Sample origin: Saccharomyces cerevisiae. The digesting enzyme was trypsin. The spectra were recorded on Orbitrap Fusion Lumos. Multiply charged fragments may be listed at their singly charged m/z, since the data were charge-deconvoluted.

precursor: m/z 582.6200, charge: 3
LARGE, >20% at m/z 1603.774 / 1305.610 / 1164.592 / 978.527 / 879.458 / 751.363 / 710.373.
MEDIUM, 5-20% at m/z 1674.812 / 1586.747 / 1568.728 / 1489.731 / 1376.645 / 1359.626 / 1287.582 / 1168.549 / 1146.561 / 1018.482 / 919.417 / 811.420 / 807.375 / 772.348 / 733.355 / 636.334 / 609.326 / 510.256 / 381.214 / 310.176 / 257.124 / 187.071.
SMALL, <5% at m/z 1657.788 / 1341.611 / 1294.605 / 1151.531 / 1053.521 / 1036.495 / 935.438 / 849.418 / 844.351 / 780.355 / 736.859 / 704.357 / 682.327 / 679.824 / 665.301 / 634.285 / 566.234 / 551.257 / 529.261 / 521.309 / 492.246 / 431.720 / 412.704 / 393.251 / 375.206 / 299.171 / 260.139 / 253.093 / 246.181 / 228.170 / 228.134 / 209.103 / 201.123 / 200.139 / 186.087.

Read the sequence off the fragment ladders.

Precursor at m/z 582.6200 and 3+, hence neutral mass 1744.838 Da.

y fragments, read from the C-terminus, starting with one water and one proton (19.018):
y2 310.176: +291.158 = tentatively K + Y, order unknown
y3 381.214: +71.038 = A
y4 510.256: +129.042 = E
y5 609.326: +99.070 = V
y6 710.373: +101.047 = T
y7 811.420: +101.047 = T
y9 1053.521: +242.101 = tentatively N + Q, order unknown
y10 1168.549: +115.028 = D
y11 1305.610: +137.061 = H
y12 1376.645: +71.035 = A
y13 1489.731: +113.086 = L/I
y14 1603.774: +114.043 = N
y15 1674.812: +71.038 = A
From the end of the y ladder to the whole peptide (MH+): 71.03 = A

Stepping through the b ions from the N-terminus, beginning from a proton (1.007):
b? 257.124: +256.117 = tentatively Q + Q
b? 807.375: +550.251 = a gap (residues unknown)
b? 935.438: +128.063 = Q

From b 807.375, y 1053.521 and the neutral mass: 114.04 = N

From these steps alone: AANLAHDNQTTVEA[gap 291.158]. Leu and Ile weigh the same, so both are written L.

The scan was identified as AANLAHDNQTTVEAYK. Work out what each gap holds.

291.158 Da is YK, whose residues add up to 291.158.
The whole peptide comes to 1744.838 Da, against 1744.838 measured.

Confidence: confident, 99%
Ions assigned: 186.09 internal AN, 200.14 internal NL-CO, 201.12 internal TV, 209.10 internal AH, 228.13 internal NL, 253.09 internal HD, 257.12 b3, 299.17 internal ANL, 310.18 y2, 381.21 y3, 492.25 y4-H2O, 510.26 y4, 609.33 y5, 679.82 y12-H2O^2+, 710.37 y6, 736.86 y13-NH3^2+, 807.38 b8, 811.42 y7, 935.44 b9, 1053.52 y9, 1151.53 y10-NH3, 1168.55 y10, 1305.61 y11, 1359.63 y12-NH3, 1376.65 y12, 1489.73 y13, 1586.75 y14-NH3, 1603.77 y14, 1657.79 y15-NH3, 1674.81 y15